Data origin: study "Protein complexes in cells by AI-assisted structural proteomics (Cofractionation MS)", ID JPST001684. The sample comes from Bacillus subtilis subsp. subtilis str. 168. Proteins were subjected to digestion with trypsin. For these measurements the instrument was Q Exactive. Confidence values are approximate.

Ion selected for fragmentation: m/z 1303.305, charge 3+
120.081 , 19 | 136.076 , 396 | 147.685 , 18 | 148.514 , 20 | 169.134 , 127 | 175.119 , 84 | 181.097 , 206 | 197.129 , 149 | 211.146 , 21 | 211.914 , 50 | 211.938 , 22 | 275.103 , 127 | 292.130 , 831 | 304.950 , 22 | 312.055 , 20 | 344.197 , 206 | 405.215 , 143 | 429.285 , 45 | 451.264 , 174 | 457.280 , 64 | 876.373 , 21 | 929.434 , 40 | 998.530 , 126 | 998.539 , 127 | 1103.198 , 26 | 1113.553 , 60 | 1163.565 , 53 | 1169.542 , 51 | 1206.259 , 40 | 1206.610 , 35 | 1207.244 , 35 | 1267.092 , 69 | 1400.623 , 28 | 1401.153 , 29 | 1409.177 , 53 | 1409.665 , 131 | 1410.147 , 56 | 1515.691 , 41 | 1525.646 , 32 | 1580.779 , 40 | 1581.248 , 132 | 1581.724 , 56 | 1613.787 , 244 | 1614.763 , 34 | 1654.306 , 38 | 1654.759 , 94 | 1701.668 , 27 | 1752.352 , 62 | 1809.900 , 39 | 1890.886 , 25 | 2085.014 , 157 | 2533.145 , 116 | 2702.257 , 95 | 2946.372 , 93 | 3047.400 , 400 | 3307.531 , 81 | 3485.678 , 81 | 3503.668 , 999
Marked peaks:
m/z 175.119: y1
m/z 451.264: y3
m/z 998.539: y7
m/z 1113.553: y8
m/z 1613.787: y13
m/z 929.434: y15++
m/z 2085.014: y17
m/z 2533.145: y21
m/z 1267.092: y21++
m/z 1409.177: y24++
m/z 2946.372: y25
m/z 3047.400: y26
m/z 1580.779: y27++
m/z 3307.531: y28
m/z 1654.306: y28++
m/z 3503.668: y30
m/z 1752.352: y30++
m/z 1206.259: y31+++
m/z 292.130: b2
m/z 405.215: b3
m/z 1515.691: y26-NH3++
m/z 3485.678: y30-H2O
m/z 275.103: b2-NH3
m/z 169.134: PV-CO internal
m/z 197.129: PV internal
m/z 344.197: PVF internal
m/z 457.280: LPVF internal
m/z 120.081: imm. F
m/z 136.076: imm. Y
Best candidate: YQLPVFITENGLGEFDKVEDGTVQDDYRIDYLR (prob. 0.90)
Mods: none
Matched intensity: 77%
Bond coverage: 15 of 32
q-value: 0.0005
Protein match: Aryl-phospho-beta-D-glucosidase BglC (bglC, P42403)
Protein's organism: Bacillus subtilis
Order not fixed by the main ion series: Y1-Q2, P4-V5, N10-L12, G13-D16, K17-V18, E19-D20, G21-D25, Y27-D30, Y31-L32